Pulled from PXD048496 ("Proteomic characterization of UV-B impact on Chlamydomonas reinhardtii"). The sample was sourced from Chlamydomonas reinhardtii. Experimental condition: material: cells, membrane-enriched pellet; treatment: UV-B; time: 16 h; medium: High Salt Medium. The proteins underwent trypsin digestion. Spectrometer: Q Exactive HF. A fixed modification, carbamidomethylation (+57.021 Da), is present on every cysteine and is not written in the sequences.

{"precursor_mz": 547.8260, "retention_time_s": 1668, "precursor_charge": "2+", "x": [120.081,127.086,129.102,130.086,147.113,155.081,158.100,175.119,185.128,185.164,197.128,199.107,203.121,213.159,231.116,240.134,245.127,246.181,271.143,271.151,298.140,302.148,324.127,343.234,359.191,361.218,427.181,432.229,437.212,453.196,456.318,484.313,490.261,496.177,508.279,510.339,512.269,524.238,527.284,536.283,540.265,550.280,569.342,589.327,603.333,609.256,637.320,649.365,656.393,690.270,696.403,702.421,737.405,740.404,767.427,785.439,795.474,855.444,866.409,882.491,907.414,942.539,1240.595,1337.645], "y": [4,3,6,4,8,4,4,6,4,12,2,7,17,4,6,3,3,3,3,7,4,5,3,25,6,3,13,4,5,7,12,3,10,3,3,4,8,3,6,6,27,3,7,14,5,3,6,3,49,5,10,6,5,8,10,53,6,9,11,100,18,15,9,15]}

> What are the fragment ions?
129.102 y1-18, 130.086 y1-17, 147.113 y1, 185.164 a2, 197.128 internal-VP, 213.159 b2, 246.181 y2, 298.140 internal-PEA, 343.234 y3, 427.181 internal-PEAE, 456.318 y4, 540.265 internal-PEAEL, 637.320 internal-PEAELP, 656.393 y6, 767.427 y7-18, 785.439 y7, 882.491 y8

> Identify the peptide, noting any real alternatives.
IVPEAELPVK
Conf.: secure
Lower-ranked matches: none in contention
Likely also present: GPFVADHLLK, charge 2, m/z 548.81; its peaks: 155.081 b2, 302.148 b3, 510.339 y4, 696.403 y6, 795.474 y7, 942.539 y8